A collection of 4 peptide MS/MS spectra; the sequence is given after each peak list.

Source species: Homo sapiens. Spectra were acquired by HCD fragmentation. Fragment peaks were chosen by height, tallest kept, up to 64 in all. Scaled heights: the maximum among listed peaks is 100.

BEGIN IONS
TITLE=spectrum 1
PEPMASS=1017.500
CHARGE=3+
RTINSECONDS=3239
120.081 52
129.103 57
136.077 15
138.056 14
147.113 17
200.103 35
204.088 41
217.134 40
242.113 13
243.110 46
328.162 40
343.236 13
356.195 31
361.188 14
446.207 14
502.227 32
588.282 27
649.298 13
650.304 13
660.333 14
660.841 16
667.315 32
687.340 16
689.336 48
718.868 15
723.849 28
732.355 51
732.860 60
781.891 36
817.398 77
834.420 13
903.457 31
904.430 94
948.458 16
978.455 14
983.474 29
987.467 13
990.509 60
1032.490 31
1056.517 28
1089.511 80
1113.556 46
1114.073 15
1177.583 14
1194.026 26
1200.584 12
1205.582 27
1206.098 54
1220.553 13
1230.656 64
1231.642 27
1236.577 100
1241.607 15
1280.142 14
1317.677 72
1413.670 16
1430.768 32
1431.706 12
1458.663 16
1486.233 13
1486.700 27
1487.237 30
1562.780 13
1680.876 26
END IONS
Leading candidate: VRSGAFGHLFRPDNFIFGQSGAGNNWAK
Reliability: 0.90
Next best: nothing close
Matched peaks: imm(F) at 120.08, y1-H2O+ at 129.10, y1+ at 147.11, internal AGN at 243.11, y6+ at 689.34, y8+ at 817.40, y9+ at 904.43, y10+ at 1032.49, y11+ at 1089.51, y12+ at 1236.58

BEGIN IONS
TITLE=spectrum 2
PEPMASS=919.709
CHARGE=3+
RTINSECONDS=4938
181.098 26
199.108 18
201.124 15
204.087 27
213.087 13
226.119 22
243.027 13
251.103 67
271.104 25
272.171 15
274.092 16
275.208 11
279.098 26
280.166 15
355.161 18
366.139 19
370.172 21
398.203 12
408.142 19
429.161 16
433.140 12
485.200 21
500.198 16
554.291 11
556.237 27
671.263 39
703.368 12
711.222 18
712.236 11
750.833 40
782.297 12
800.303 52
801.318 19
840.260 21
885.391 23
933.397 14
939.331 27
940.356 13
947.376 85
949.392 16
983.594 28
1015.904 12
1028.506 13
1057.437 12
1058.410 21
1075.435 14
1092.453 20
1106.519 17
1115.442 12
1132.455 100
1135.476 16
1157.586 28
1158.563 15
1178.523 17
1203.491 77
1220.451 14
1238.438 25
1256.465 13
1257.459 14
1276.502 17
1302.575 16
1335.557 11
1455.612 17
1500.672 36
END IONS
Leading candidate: DYEDGMEVDTTPTVAGQFEDADVDH picked at isotope +1
Reliability: 0.90
Next best: nothing close
Matched peaks: internal TP-H2O at 181.10, internal TP at 199.11, internal TV at 201.12, a2+ at 251.10, y2+ at 271.10, b2+ at 279.10, y3+ at 370.17, b3+ at 408.14, internal EDGM at 433.14, y4+ at 485.20, internal PTVAGQ at 554.29, y5+ at 556.24, y6+ at 671.26, b6+ at 711.22, y14++ at 750.83, y7-H2O+ at 782.30, y7+ at 800.30, b8+ at 939.33, y8+ at 947.38, y9-NH3+ at 1058.41, y9+ at 1075.44, y10+ at 1132.46, y11+ at 1203.49, b11+ at 1256.47, b11+ iso1 at 1257.46, y14+ at 1500.67

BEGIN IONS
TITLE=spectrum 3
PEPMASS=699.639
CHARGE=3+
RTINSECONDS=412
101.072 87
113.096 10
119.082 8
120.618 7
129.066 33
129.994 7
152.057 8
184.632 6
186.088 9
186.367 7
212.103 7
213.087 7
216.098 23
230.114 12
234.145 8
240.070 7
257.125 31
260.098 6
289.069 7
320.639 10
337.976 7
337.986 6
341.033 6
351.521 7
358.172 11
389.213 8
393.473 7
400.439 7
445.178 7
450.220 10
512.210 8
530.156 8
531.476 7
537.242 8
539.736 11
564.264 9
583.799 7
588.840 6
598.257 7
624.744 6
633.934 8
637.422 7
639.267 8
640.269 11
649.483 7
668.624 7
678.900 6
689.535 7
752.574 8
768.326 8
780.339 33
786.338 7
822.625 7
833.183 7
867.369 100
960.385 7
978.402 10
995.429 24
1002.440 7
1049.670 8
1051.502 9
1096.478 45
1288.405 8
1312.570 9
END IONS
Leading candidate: GAQTDGQQSQTQSSENSESK
Reliability: 0.99
Next best: nothing close
Matched peaks: a2+ at 101.07, b2+ at 129.07, internal GQ at 186.09, internal QT-H2O at 212.10, internal QS at 216.10, internal QT at 230.11, y2+ at 234.15, b3+ at 257.13, b4+ at 358.17, y4+ at 450.22, b6-H2O+ at 512.21, y10-H2O++ at 539.74, y5+ at 564.26, b7-H2O+ at 640.27, b8-H2O+ at 768.33, y7+ at 780.34, b8+ at 786.34, y8+ at 867.37, y9-NH3+ at 978.40, y9+ at 995.43, y10+ at 1096.48

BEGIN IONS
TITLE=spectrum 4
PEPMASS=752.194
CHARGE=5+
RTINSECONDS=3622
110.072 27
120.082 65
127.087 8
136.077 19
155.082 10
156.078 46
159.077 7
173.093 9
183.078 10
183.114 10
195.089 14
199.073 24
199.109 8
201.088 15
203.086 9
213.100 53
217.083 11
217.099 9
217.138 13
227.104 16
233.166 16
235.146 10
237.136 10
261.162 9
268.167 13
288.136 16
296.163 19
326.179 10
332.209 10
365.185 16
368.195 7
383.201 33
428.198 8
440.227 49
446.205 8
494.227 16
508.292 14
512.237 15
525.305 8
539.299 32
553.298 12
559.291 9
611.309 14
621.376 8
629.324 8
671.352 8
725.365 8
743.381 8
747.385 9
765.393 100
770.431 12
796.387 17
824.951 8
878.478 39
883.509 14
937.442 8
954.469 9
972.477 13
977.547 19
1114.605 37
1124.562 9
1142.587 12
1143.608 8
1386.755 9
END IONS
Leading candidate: EALSEVNATGVAMLFSAGTFLYVATVHVLPEVGGIGH
Reliability: 0.90
Next best: nothing close
Matched peaks: imm(H) at 110.07, imm(F) at 120.08, imm(Y) at 136.08, y1+ at 156.08, internal TG at 159.08, a2+ at 173.09, b2-H2O+ at 183.08, y2-H2O+ at 195.09, internal SE-H2O at 199.07, internal PE-CO at 199.11, b2+ at 201.09, internal AM at 203.09, y2+ at 213.10, internal SE at 217.08, internal PE at 227.10, internal LF-CO at 233.17, internal VH at 237.14, internal LF at 261.16, b3-H2O+ at 296.16, y5+ at 440.23, b5-H2O+ at 512.24, y6+ at 539.30, internal PEVGGI at 553.30, b6-H2O+ at 611.31, y8-H2O+ at 747.39, y8+ at 765.39, b8-H2O+ at 796.39, y9+ at 878.48, b10+ at 972.48, y10+ at 977.55, y11+ at 1114.61, b12-H2O+ at 1124.56